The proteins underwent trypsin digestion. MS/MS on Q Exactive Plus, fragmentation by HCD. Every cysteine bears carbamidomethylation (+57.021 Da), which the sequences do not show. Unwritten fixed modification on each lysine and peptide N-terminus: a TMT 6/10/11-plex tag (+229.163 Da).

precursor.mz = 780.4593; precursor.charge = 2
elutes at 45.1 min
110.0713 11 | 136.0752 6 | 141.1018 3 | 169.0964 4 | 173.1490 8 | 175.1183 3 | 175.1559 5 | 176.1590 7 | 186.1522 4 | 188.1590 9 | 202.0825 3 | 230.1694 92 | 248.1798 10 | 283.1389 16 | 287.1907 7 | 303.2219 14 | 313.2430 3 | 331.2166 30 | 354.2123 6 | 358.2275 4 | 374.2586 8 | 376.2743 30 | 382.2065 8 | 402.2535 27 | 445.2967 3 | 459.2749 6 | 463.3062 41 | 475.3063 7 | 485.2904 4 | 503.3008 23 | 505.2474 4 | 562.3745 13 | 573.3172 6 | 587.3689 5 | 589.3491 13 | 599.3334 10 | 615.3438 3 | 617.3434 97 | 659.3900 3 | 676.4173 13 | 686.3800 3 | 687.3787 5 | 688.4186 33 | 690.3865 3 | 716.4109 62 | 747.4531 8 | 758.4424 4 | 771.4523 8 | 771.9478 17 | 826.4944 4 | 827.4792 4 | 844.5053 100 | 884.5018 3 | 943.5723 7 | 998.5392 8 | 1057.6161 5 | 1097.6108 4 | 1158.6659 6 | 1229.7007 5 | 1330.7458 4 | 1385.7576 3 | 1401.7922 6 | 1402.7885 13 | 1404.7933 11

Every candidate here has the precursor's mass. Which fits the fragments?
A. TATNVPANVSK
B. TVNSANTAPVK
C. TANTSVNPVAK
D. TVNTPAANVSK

TATNVPANVSK, listed as A. Match counts for b and y ions: 18 for A, 3 for B, 7 for C and 10 for D.

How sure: firm
Fragment matches:
376.2743	y1
463.3062	y2
562.3745	y3
676.4173	y4
747.4531	y5
844.5053	y6
943.5723	y7
1057.6161	y8
1158.6659	y9
1229.7007	y10
331.2166	b1
402.2535	b2
503.3008	b3
617.3434	b4
716.4109	b5
884.5018	b7
998.5392	b8
1097.6108	b9
445.2967	y2-H2O
659.3900	y4-NH3
826.4944	y6-H2O
827.4792	y6-NH3
485.2904	b3-H2O
599.3334	b4-H2O
303.2219	a1
374.2586	a2
475.3063	a3
589.3491	a4
688.4186	a5
771.4523	prec-H2O^2+
771.9478	prec-NH3^2+
141.1018	int PA-CO
169.0964	int PA
283.1389	int PAN
382.2065	int NVPA
230.1694	cleaved tag